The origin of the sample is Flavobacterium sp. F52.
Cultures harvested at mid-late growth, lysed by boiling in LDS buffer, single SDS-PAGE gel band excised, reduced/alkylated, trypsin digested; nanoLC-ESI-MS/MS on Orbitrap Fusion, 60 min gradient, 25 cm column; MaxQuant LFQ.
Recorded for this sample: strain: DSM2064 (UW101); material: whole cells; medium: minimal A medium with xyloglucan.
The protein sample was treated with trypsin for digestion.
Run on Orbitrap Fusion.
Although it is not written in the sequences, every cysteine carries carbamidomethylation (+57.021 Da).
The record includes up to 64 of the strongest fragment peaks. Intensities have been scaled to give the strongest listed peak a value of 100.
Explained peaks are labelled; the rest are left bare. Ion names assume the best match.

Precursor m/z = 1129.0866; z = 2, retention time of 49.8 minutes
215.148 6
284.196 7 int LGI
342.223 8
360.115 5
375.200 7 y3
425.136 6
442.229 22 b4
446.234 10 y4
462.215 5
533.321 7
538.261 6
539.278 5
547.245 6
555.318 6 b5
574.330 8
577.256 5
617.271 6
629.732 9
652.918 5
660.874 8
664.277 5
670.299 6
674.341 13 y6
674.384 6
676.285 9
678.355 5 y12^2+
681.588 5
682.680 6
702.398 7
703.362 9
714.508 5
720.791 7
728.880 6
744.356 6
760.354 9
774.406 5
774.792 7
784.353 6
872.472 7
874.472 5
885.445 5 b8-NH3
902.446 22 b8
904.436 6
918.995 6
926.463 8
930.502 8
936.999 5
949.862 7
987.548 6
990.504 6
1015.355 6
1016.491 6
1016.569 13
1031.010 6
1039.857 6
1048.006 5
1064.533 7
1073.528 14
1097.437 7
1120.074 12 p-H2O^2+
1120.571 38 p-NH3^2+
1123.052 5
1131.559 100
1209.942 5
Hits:
#1 QALELFAELGIFNHVEAEAR (confidence 90%)
Modified residues: none
Theoretical neutral mass: 2256.1539 Da
Error: +2.1 ppm
Matched intensity: 25%
Backbone bonds with an ion: 6 of 19
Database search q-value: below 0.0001
Residues whose order the peaks leave open: Q1-E4, F6-E8, L9-H14, V15-E16, E18-R20